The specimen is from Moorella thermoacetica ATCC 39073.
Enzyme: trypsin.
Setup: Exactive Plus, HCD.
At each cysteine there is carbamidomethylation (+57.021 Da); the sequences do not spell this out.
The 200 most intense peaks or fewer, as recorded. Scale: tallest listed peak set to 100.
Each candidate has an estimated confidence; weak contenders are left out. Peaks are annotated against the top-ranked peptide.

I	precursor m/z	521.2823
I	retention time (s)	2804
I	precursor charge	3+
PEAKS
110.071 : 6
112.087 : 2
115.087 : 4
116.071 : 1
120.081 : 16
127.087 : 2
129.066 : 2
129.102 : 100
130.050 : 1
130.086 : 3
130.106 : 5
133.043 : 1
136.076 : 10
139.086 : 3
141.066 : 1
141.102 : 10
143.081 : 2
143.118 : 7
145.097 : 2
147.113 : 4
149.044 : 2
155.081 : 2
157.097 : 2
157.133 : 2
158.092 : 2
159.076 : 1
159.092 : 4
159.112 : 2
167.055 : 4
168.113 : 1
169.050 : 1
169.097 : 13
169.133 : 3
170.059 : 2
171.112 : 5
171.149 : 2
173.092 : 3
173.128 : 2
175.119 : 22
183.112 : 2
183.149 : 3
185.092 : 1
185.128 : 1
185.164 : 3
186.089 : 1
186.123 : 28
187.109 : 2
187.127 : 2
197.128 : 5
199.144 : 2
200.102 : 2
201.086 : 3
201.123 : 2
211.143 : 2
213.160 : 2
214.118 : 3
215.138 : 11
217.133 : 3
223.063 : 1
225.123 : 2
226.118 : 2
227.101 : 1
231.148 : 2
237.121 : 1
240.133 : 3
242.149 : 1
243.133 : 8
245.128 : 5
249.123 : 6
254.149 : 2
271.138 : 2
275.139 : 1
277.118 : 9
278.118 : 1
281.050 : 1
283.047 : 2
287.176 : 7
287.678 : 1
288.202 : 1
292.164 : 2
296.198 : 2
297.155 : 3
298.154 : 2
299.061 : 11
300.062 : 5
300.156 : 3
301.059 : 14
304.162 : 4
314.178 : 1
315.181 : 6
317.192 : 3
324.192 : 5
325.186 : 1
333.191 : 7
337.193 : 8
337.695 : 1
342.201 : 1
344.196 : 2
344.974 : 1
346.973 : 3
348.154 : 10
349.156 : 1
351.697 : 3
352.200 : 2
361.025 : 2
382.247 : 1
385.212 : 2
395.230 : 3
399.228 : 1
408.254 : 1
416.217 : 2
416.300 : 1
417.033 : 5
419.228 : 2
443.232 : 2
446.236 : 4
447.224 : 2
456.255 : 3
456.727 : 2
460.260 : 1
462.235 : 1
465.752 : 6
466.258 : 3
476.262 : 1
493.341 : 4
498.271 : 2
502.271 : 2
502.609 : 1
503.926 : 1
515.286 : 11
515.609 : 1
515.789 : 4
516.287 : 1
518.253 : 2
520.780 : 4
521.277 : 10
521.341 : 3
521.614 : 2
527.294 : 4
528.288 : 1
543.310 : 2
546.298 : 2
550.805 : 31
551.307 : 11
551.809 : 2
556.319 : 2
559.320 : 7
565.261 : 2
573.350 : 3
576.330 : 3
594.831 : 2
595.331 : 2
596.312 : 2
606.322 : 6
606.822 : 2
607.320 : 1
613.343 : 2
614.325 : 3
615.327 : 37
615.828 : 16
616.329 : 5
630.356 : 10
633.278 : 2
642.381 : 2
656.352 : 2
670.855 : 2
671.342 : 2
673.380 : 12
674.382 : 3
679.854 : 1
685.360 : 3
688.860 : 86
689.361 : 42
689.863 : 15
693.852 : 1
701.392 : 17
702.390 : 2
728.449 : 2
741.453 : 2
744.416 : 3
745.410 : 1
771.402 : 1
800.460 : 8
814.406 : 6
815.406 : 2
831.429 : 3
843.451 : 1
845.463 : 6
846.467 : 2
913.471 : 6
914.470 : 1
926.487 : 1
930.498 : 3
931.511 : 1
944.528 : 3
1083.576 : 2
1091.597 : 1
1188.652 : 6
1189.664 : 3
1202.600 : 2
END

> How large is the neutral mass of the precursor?
1560.825 Da, i.e. (m/z − 1.00728) × 3.

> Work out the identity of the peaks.
y1 +R 175.119, y2 +E 304.162, y3 +R 460.260, y4 +I 573.350, y4^2 287.176, y5^2 +E 351.697, y6 +E 831.429, y6^2 416.217, y7 +V 930.498, y7^2 465.752, y8^2 +V 515.286, y9^2 +A 550.805, y10^2 +E 615.327, y11^2 +F 688.860, y12^3 +K 502.271, b2 +GK 186.123, b3 +F 333.191, b4 +E 462.235, y1-17 158.092, y3-17 443.232, y4-17 556.319, y5-17 685.360, y6-17 814.406, y7-17 913.471, y9-17 1083.576, y10-18^2 606.322, y11-18^2 679.854, b2-18 168.113, b2-17 169.097, b3-18 315.181, b6-18 614.325, precursor-17^3 515.609, int AV-28 143.118, int AV 171.112, int VV-28 171.149, int EA-28 173.092, int VV 199.144, int EA 201.086, int FE-28 249.123, int FE 277.118, int EAV 300.156, int FEA 348.154, int FEAV 447.224, immonium R-17 112.087, immonium F 120.081, b2 M+1 187.127, int FE M+1 278.118, y4^2 M+1 287.678, int FEA M+1 349.156, y5^2 M+1 352.200, y7^2 M+1 466.258, y12^3 M+1 502.609, y8^2 M+1 515.789, y8^2 M+2 516.287, y9^2 M+1 551.307, y9^2 M+2 551.809, y10-18^2 M+1 606.822, y10-18^2 M+2 607.320, y10^2 M+1 615.828, y10^2 M+2 616.329, y11^2 M+1 689.361, y11^2 M+2 689.863, y6-17 M+1 815.406, y7-17 M+1 914.470

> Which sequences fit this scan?
GKFEAVVEEIRER (prob. 99%)
Another precursor seems to contribute: ELVAALEAAR (2+, m/z 521.80): b2 243.133, y3 317.192, b3 342.201, y4 446.236, y5 559.320, y6 630.356, y7 701.392, y8 800.460